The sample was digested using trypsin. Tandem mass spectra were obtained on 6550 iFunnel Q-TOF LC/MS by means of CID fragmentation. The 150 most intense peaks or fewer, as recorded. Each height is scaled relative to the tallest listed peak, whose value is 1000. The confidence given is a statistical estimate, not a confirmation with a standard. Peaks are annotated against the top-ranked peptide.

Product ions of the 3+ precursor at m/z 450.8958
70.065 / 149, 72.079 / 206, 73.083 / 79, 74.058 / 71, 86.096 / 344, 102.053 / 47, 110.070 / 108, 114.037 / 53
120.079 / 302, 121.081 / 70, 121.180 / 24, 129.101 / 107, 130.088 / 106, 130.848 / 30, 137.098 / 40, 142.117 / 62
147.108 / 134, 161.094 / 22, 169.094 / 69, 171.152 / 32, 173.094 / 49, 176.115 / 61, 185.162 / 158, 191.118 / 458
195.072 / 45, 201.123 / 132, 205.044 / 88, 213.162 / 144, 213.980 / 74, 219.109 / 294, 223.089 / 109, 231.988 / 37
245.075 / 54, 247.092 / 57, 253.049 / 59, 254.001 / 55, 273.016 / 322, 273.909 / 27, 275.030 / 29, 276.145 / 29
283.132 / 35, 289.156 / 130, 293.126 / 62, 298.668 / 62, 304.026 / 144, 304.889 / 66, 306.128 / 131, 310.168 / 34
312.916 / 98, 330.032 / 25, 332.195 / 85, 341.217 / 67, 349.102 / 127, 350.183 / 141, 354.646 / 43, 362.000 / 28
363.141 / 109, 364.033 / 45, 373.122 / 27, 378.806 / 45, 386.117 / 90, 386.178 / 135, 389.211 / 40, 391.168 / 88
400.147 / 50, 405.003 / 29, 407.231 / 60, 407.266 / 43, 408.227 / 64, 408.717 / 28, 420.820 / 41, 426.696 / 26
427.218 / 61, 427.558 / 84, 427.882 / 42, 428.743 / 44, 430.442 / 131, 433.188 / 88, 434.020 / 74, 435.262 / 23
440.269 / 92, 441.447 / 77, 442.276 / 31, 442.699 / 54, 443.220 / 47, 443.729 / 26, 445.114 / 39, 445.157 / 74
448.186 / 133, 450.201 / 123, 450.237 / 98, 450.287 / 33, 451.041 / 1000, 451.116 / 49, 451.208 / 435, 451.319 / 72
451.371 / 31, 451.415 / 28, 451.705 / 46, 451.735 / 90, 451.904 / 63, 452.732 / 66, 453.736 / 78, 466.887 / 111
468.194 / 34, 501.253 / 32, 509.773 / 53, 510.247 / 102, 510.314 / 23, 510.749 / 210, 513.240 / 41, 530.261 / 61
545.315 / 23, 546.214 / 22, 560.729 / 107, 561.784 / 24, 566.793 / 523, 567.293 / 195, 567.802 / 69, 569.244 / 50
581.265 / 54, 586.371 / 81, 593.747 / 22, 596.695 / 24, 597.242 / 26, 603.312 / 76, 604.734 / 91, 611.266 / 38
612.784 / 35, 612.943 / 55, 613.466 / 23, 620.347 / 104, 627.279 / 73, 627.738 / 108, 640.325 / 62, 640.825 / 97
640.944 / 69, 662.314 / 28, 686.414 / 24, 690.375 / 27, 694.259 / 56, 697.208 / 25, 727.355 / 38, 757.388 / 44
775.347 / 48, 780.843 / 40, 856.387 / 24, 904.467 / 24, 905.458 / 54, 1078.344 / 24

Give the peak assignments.
y9^2+ 566.793, a2 191.118, imm. L/I 86.096, imm. F 120.079, b2 219.109, imm. V 72.079, y9^2+ M+1 567.293, imm. P 70.065, imm. H 110.070, y1-18 129.101, y1-17 130.088, y5 620.347, y8^2+ 510.247, y10^2+ M+1 640.825, b3 332.195, y5-17 603.312, y1^2+ 74.058, imm. F M+1 121.081, y7^2+ 452.732, y10^2+ 640.325, y10^3+ 427.218, y3 407.231, y6 757.388, int. LDFH 513.240, y2 310.168, y7 904.467

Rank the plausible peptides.
* AFLDFHNVPYK (prob. 90%)